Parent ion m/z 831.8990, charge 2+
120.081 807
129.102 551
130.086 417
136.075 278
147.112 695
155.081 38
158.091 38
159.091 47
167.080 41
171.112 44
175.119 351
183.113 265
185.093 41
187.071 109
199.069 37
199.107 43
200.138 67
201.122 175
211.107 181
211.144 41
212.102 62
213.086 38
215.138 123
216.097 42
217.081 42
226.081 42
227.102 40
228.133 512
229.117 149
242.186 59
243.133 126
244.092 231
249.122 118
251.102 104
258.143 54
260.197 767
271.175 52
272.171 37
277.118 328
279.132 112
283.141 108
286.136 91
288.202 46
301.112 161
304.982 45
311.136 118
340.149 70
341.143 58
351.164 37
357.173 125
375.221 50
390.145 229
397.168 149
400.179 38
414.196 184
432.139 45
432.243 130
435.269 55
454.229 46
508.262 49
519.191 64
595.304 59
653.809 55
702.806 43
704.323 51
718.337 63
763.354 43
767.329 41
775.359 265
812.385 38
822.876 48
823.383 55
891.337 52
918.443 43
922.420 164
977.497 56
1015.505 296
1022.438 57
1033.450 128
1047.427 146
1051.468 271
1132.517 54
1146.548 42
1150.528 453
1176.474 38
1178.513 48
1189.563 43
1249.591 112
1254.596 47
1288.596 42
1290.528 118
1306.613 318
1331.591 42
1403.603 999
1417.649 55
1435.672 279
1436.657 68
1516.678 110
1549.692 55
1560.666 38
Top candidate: LNEGVVEFASYGDLK and a sodium ion in place of a proton (+21.982 Da), position not fixed by the fragments (probable)
Protein's organism: Mus musculus
Precursor neutral mass: 1661.783 Da
Assignments:
m/z 120.081: Imm-F
m/z 129.102: y1-18
m/z 130.086: y1-17
m/z 136.075: Imm-Y
m/z 147.112: y1
m/z 187.071: internal EG
m/z 200.138: a2
m/z 201.122: internal DL-28
m/z 211.107: b2-17
m/z 216.097: internal NE-28
m/z 226.081: internal NE-18
m/z 228.133: b2
m/z 229.117: internal DL
m/z 242.186: y2-18
m/z 244.092: internal NE
m/z 251.102: internal SY
m/z 260.197: y2
m/z 286.136: internal EGV
m/z 301.112: internal NEG
m/z 340.149: b3-17
m/z 357.173: b3
m/z 375.221: y3
m/z 397.168: b4-17
m/z 400.179: internal NEGV
m/z 414.196: b4
m/z 432.243: y4
m/z 595.304: y5
m/z 653.809: y12^2
m/z 718.337: y13^2
m/z 763.354: b7
m/z 775.359: y14^2
m/z 823.383: parent-17^2
m/z 1033.450: y9-18
m/z 1051.468: y9
m/z 1132.517: y10-18
m/z 1150.528: y10
m/z 1249.591: y11
m/z 1288.596: b12
m/z 1306.613: y12
m/z 1403.603: b13
m/z 1417.649: y13-18
m/z 1435.672: y13
m/z 1516.678: b14
m/z 1549.692: y14

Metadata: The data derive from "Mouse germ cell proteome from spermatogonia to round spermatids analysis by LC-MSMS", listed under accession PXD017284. The sample was prepared from Mus musculus. Conditions of this sample: material: male germ cells; time: round spermatids; fraction: fraction 1. Digestion was done with trypsin. Recorded with HCD fragmentation (instrument: Q Exactive HF).